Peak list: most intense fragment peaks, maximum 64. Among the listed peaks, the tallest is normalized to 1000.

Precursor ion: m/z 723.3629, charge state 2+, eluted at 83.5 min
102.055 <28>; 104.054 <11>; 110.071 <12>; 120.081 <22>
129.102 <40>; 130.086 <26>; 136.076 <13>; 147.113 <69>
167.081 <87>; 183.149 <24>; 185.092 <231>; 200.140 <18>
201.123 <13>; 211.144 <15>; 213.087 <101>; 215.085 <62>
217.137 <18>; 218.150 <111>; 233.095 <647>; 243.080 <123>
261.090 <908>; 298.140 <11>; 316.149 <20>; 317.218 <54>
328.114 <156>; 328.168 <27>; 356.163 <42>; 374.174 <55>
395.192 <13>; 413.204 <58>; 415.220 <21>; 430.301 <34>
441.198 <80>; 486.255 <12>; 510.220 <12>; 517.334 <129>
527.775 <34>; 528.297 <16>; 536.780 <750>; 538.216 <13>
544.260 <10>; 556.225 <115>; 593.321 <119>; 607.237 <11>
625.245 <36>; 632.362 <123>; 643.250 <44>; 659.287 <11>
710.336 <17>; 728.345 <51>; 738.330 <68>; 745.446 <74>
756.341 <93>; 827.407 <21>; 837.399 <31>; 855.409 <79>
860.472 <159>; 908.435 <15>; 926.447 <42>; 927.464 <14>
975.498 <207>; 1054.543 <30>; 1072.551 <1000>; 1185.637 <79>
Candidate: EMLPDDIDSLVAK (confidence 99%)
Modifications: none
Mass error: -0.5 ppm
Backbone bonds with an ion: 11 of 12
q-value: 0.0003
Neutral mass: 1444.711 Da
Order taken from the database: E1-M2
Peak labels: 1072.55 y10; 261.09 b2; 536.78 y10(2+); 233.10 a2; 185.09 internal PD-CO; 975.50 y9; 860.47 y8; 328.11 internal PDD; 517.33 y5; 632.36 y6; 243.08 b2-H2O; 593.32 y11(2+); 556.23 internal PDDID; 218.15 y2; 213.09 internal PD; 441.20 internal LPDD; 1185.64 y11; 745.45 y7; 147.11 y1; 374.17 b3; 317.22 y3; 356.16 b3-H2O; 129.10 y1-H2O; 527.78 y10-H2O(2+); 430.30 y4; 1054.54 y10-H2O; 102.06 a1; 130.09 y1-NH3; 183.15 internal LP-CO; 415.22 internal DSLV; 316.15 internal IDS; 200.14 y2-H2O; 211.14 internal LP; 201.12 y2-NH3; 298.14 internal IDS-H2O; 104.05 immonium M

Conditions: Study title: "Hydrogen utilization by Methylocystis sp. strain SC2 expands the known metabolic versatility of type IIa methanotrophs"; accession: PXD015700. Sample species: Methylocystis hydrogenophila. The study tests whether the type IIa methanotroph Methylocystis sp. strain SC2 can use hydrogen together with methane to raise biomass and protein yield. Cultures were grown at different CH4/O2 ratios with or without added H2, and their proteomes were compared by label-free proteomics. The sample: strain: SC2; material: cells. Protease used: trypsin. Acquired on Q Exactive.